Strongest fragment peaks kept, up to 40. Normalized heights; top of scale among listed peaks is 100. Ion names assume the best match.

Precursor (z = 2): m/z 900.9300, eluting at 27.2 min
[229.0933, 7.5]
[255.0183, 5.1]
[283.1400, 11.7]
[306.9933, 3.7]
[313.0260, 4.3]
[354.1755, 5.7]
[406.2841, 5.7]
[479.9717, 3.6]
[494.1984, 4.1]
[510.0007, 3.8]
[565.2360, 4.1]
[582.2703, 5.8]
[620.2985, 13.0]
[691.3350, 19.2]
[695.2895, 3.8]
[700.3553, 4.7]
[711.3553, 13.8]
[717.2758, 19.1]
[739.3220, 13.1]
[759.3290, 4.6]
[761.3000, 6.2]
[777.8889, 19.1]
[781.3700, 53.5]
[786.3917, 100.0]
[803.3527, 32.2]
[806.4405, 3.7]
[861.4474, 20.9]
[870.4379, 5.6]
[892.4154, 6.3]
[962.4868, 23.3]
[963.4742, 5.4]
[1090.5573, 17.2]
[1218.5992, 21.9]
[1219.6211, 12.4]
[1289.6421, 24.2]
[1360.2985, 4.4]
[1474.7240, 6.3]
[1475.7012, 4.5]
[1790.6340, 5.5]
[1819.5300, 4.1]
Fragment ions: 786.3917: y15^2; 1289.6421: y12; 962.4868: y9; 1218.5992: y11; 861.4474: y8; 691.3350: y6; 777.8889: y15-17^2; 1090.5573: y10; 620.2985: y5; 283.1400: internal-PGQ; 229.0933: b2; 1474.7240: y14; 582.2703: b6; 354.1755: internal-PGQA; 700.3553: y13-18^2; 565.2360: b6-17; 494.1984: b5-17
Rank 1: NNPGQAQQTGLATNTER via the M+1 peak, strong
Elemental formula: C71H118N26O29; Calculated monoisotopic mass: 1798.8558 Da; Share of listed intensity explained: 58%; Bond coverage: 9 of 16; From protein: Protein SLX4IP (SLX4IP, Q5VYV7); Species: Homo sapiens; Residues whose order the peaks leave open: G4-Q5, G10-L11, T13-R17

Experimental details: This one is from Homo sapiens. Enzymatic digestion was performed using trypsin. The peptide ions were fragmented by HCD.